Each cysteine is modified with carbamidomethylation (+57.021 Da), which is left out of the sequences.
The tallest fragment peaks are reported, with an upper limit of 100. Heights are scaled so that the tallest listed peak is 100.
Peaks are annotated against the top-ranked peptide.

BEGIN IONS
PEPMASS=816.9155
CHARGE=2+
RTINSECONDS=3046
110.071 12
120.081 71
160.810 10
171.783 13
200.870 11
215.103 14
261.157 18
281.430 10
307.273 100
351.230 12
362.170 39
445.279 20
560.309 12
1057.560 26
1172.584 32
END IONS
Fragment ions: 261.157 is y(2) +NK, 445.279 is y(4) +AI, 560.309 is y(5) +D, 1057.560 is y(11), 1172.584 is y(12) +D, 215.103 is b(2) +VD, 362.170 is b(3) +F, 120.081 is immonium F
Proposed peptide: VDFVDGGQAAIDAINK
Match confidence: 0.90
Other candidates: none found
Chemical formula: C71H113N19O25 | Error: +0.6 ppm | Matched intensity: 58% | Bond coverage: 7 of 15 | From protein: Putative blood meal-induced serine protease inhibitor (A0A147BWE2) | Measured neutral mass: 1631.816 Da | Order not shown by the fragments: V1-D2, G6-I11, A13-I14, N15-K16

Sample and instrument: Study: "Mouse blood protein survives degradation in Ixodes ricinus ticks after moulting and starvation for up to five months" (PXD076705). Taxonomy: Ixodes ricinus. Recorded for this sample: material: whole tick protein extract (pooled ticks). Peptides were generated by digestion with trypsin. Mass spectrometer: Q Exactive HF. Fragmentation method: HCD.